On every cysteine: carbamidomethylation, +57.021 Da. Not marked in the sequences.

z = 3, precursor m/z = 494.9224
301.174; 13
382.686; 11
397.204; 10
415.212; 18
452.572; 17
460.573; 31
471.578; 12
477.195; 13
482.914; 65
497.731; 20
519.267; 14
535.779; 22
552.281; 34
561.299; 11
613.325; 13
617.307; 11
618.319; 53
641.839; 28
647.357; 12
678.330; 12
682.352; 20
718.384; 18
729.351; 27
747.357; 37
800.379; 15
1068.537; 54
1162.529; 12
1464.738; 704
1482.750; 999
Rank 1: EAK(+86.04)HIAEEADRK
Reliability: tentative, 40%
Observed mass: 1481.745 Da
Peaks accounted for: y5 (618.319) | y6 (747.357) | y9 (1068.537) | y10++ (641.839) | b3 (415.212) | b4 (552.281) | y6-H2O (729.351) | y7-H2O (800.379) | b3-H2O (397.204) | b5-H2O (647.357) | b6-H2O (718.384) | b10-H2O (1162.529) | precursor (1482.750)

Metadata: The analysed material came from Mus musculus. Experimental condition: material: kidney. Cleavage enzyme: trypsin. Instrument used: timsTOF Pro. Charge deconvolution was applied to those fragments whose charge was readable.